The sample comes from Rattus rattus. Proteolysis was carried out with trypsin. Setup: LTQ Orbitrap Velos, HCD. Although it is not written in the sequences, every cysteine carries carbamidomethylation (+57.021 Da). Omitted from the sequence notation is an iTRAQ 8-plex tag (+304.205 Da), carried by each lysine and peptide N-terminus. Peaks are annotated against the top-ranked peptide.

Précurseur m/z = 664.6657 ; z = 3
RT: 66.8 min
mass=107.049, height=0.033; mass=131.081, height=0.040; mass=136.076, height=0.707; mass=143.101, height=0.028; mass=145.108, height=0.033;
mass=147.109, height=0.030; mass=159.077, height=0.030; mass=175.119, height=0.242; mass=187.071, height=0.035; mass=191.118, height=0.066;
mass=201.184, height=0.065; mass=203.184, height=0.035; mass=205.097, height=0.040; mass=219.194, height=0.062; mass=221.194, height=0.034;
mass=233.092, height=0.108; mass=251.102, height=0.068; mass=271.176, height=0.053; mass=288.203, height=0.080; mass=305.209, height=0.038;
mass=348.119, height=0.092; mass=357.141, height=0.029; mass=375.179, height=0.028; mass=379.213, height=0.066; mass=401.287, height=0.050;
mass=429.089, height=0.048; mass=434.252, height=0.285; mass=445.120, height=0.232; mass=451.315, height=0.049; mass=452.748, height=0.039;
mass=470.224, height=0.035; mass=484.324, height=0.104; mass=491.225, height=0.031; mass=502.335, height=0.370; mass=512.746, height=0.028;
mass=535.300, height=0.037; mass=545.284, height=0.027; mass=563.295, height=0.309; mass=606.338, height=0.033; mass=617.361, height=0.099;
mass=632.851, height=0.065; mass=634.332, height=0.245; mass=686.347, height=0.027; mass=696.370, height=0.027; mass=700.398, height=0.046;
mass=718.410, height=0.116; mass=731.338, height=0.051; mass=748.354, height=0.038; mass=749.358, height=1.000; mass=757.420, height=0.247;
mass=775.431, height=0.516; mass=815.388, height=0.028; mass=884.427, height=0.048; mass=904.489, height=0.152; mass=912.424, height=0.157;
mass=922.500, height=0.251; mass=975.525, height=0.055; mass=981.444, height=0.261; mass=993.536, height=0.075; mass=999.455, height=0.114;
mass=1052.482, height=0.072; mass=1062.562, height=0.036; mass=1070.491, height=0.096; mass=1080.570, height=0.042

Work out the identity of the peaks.
  131.081 int(SA-CO)
  136.076 immonium Y
  159.077 int(SA)
  175.119 y1
  187.071 int(AD)
  205.097 int(FG)
  233.092 int(YS-H2O)
  251.102 int(YS)
  271.176 y2-NH3
  288.203 y2
  305.209 tag ion
  379.213 y7-H2O++
  401.287 y3
  434.252 b1
  452.748 y8-H2O++
  484.324 y4-H2O
  502.335 y4
  535.300 a2
  545.284 b2-H2O
  563.295 b2
  606.338 a3
  617.361 y5
  634.332 b3
  700.398 y6-H2O
  718.410 y6
  749.358 b4
  757.420 y7-H2O
  775.431 y7
  884.427 a5
  904.489 y8-H2O
  912.424 b5
  922.500 y8
  975.525 y9-H2O
  981.444 b6-H2O
  993.536 y9
  999.455 b6
  1052.482 b7-H2O
  1062.562 y10-H2O
  1070.491 b7
  1080.570 y10

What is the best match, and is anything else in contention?
EEADYSAFGTDTLIR
Match probability: 0.99

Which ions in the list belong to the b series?
b1, b2, b3, b4, b5, b6 and b7.

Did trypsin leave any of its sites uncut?
Zero.